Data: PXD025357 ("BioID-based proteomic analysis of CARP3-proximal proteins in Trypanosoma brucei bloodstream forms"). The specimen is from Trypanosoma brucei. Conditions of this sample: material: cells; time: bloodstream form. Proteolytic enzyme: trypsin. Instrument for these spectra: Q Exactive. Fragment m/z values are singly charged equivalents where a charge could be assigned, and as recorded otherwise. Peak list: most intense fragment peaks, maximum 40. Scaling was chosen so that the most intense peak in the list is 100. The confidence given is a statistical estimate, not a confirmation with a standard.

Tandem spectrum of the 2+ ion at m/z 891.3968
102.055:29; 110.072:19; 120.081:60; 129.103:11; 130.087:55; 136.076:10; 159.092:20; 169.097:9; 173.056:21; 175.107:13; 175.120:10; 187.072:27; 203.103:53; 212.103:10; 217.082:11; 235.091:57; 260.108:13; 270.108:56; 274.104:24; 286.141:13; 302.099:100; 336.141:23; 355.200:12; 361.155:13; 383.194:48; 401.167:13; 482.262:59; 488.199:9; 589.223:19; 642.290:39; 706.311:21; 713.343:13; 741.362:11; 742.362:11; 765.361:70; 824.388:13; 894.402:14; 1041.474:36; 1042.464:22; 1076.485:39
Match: DGEVSFAPGDIVC[Carbamidomethyl]VTTD 0.85
PTMs: carbamidomethylation on C13
Elemental formula: C75H116N18O30S
Intensity explained: 57%
Protein: Pyruvate kinase 1 (PYK1, P30615)
Position in protein: 97-113
Organism: Trypanosoma brucei
Cleavage: one end was not made by the enzyme
Peak labels:
102.055:29 E immonium; 110.072:19 unassigned; 120.081:60 F immonium; 129.103:11 unassigned; 130.087:55 unassigned; 136.076:10 unassigned; 159.092:20 unassigned; 169.097:9 unassigned; 173.056:21 b2; 175.107:13 unassigned; 175.120:10 unassigned; 187.072:27 unassigned; 203.103:53 unassigned; 212.103:10 unassigned; 217.082:11 y2-18; 235.091:57 y2; 260.108:13 unassigned; 270.108:56 PGD internal; 274.104:24 a3; 286.141:13 GEV internal; 302.099:100 b3; 336.141:23 y3; 355.200:12 unassigned; 361.155:13 C[Carbamidomethyl]VT internal; 383.194:48 PGDI internal; 401.167:13 b4; 482.262:59 PGDIV internal; 488.199:9 b5; 589.223:19 unassigned; 642.290:39 PGDIVC[Carbamidomethyl] internal; 706.311:21 b7; 713.343:13 unassigned; 741.362:11 unassigned; 742.362:11 unassigned; 765.361:70 unassigned; 824.388:13 unassigned; 894.402:14 unassigned; 1041.474:36 unassigned; 1042.464:22 unassigned; 1076.485:39 y10